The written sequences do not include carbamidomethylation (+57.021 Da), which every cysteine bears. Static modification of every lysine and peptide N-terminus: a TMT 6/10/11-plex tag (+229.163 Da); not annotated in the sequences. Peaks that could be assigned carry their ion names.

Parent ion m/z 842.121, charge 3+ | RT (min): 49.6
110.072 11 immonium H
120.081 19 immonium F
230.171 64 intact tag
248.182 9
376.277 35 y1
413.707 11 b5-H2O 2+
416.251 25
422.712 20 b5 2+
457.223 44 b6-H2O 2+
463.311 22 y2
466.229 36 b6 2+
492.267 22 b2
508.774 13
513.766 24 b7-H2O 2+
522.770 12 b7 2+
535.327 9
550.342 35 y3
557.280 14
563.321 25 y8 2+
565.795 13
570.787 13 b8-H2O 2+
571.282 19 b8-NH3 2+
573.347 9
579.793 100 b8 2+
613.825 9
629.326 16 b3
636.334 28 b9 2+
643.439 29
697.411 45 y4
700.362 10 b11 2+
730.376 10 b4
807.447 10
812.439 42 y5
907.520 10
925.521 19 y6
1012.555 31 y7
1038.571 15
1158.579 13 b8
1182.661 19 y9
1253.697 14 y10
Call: FDHTNSLNIAGLSLDFSSK - 0.99
Modifications: only the fixed ones; Bond coverage: 17 of 18; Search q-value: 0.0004; Protein match: Apolipoprotein B-100 (APOB, P04114); Location: 1751-1769; Protein's organism: Homo sapiens; Precursor neutral mass: 2523.341 Da

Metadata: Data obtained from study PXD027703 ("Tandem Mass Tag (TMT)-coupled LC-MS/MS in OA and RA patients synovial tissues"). The sample was sourced from Homo sapiens. Conditions of this sample: run type: fraction series; material: synovial tissue; mixed groups: rheumatoid arthritis pools and osteoarthritis pools; extract: high pH reversed-phase peptide fraction. Digestion enzyme: trypsin. The peptide ions were fragmented by HCD; the mass spectrometer was Q Exactive.